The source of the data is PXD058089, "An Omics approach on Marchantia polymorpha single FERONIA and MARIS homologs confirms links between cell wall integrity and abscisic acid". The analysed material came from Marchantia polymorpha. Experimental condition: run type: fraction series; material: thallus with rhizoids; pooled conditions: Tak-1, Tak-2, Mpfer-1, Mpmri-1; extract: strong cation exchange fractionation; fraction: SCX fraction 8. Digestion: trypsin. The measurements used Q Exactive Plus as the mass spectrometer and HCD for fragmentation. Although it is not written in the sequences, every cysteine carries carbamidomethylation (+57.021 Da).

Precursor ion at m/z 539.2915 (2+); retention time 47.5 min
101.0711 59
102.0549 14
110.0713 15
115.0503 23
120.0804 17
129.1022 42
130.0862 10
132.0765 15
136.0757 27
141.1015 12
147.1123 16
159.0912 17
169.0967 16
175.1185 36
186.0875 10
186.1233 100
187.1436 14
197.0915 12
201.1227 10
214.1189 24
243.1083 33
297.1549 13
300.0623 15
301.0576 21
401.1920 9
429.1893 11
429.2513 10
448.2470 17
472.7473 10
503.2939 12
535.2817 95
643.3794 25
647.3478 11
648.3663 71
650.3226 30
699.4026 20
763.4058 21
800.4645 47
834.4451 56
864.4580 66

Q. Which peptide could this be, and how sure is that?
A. {"NVTIM[Oxidation]LQSR": "confident, 99%"}

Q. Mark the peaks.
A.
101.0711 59 Imm-Q
102.0549 14 ?
110.0713 15 ?
115.0503 23 ?
120.0804 17 ?
129.1022 42 ?
130.0862 10 ?
132.0765 15 ?
136.0757 27 ?
141.1015 12 ?
147.1123 16 ?
159.0912 17 ?
169.0967 16 ?
175.1185 36 y1
186.0875 10 ?
186.1233 100 a2
187.1436 14 ?
197.0915 12 b2-17
201.1227 10 ?
214.1189 24 b2
243.1083 33 ?
297.1549 13 b3-18
300.0623 15 ?
301.0576 21 ?
401.1920 9 ?
429.1893 11 ?
429.2513 10 ?
448.2470 17 ?
472.7473 10 ?
503.2939 12 y4
535.2817 95 ?
643.3794 25 ?
647.3478 11 ?
648.3663 71 ?
650.3226 30 y5
699.4026 20 ?
763.4058 21 y6
800.4645 47 y7-64
834.4451 56 ?
864.4580 66 y7
Further peaks fit a co-eluting peptide: GGQWLSATTR/2 at m/z 538.78, with b2 115.0503, b3 243.1083, b4 429.1893, y4 448.2470, y5 535.2817, y6 648.3663, y7 834.4451